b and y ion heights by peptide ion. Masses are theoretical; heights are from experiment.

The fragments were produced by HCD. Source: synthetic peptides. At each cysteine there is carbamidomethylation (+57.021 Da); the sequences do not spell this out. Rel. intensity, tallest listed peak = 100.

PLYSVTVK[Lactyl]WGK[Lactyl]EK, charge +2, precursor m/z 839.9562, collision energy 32
{147.11, 14} [y1] / {211.14, 100} [b2] / {276.16, 10} [y2] / {374.21, 22} [b3] / {461.24, 21} [b4] / {476.27, 20} [y3] /
{480.77, 1} [b8^2] / {533.29, 32} [y4] / {560.31, 6} [y8^2] / {560.31, 6} [b5] / {609.84, 2} [y9^2] / {661.36, 8} [b6] /
{719.37, 51} [y5] / {791.43, 1} [y12^2] / {919.49, 47} [y6] / {960.54, 2} [b8] / {1018.56, 22} [y7] / {1119.60, 30} [y8] /
{1203.64, 1} [b10] / {1218.67, 14} [y9] / {1305.70, 19} [y10] / {1468.77, 31} [y11] / {1581.85, 5} [y12]

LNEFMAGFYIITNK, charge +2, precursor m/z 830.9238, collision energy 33
{147.11, 20} [y1] / {228.13, 95} [b2] / {261.16, 34} [y2] / {357.18, 76} [b3] / {362.20, 72} [y3] / {475.29, 66} [y4] /
{504.25, 10} [b4] / {588.37, 24} [y5] / {751.43, 21} [y6] / {898.50, 10} [y7] / {955.52, 100} [y8] / {1026.56, 68} [y9] /
{1157.60, 51} [y10] / {1304.67, 31} [y11] / {1433.71, 13} [y12]

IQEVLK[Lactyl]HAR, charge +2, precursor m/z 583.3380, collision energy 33
{175.12, 15} [y1] / {242.15, 31} [b2] / {246.16, 7} [y2] / {371.19, 19} [b3] / {383.21, 14} [y3] / {398.25, 5} [y6^2] /
{462.77, 4} [y7^2] / {470.26, 5} [b4] / {526.80, 7} [y8^2] / {583.33, 78} [y4] / {696.42, 41} [y5] / {795.48, 35} [y6] /
{920.52, 3} [b7] / {924.53, 100} [y7] / {1052.58, 11} [y8]

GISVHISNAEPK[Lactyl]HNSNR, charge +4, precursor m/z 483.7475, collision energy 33
{171.11, 17} [b2] / {175.12, 13} [y1] / {258.14, 2} [b3] / {289.16, 3} [y2] / {314.15, 20} [y5^2] / {376.19, 11} [y3] /
{414.21, 9} [y6^2] / {462.74, 82} [y7^2] / {490.24, 37} [y4] / {494.27, 2} [b5] / {525.93, 25} [y13^3] / {527.26, 4} [y8^2] /
{562.78, 5} [y9^2] / {587.96, 6} [y15^3] / {607.36, 2} [b6] / {619.80, 5} [y10^2] / {627.30, 65} [y5] / {663.31, 27} [y11^2] /
{694.39, 4} [b7] / {719.86, 15} [y12^2] / {788.38, 9} [y13^2] / {808.43, 1} [b8] / {827.41, 16} [y6] / {879.47, 2} [b9] /
{924.46, 100} [y7] / {1053.51, 10} [y8] / {1124.54, 4} [y9] / {1238.59, 2} [y10] / {1325.62, 9} [y11]

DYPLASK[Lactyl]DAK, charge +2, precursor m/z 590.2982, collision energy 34
{147.11, 19} [y1] / {218.15, 25} [y2] / {279.10, 11} [b2] / {333.18, 10} [y3] / {376.15, 5} [b3] / {451.25, 50} [y8^2] /
{533.29, 10} [y4] / {620.32, 32} [y5] / {691.36, 100} [y6] / {804.45, 55} [y7] / {901.50, 57} [y8]

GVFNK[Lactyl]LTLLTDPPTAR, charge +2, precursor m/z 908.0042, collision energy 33
{157.10, 2} [b2] / {175.12, 7} [y1] / {304.17, 2} [b3] / {347.20, 1} [y3] / {418.21, 3} [b4] / {444.26, 2} [y4] /
{541.31, 100} [y5] / {618.32, 4} [b5] / {656.34, 2} [y6] / {686.38, 2} [b12^2] / {731.41, 1} [b6] / {757.38, 3} [y7] /
{870.47, 4} [y8] / {983.55, 4} [y9] / {1084.60, 8} [y10] / {1197.68, 6} [y11]

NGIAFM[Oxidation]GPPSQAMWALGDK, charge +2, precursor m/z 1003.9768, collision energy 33
{147.11, 98} [y1] / {172.07, 42} [b2] / {285.16, 69} [b3] / {319.16, 28} [y3] / {356.19, 28} [b4] / {432.25, 47} [y4] /
{503.28, 27} [y5] / {650.82, 47} [y12^2] / {689.36, 38} [y6] / {820.40, 34} [y7] / {891.44, 27} [y8] / {1106.53, 34} [y10] /
{1203.58, 32} [y11] / {1300.64, 84} [y12] / {1357.66, 100} [y13]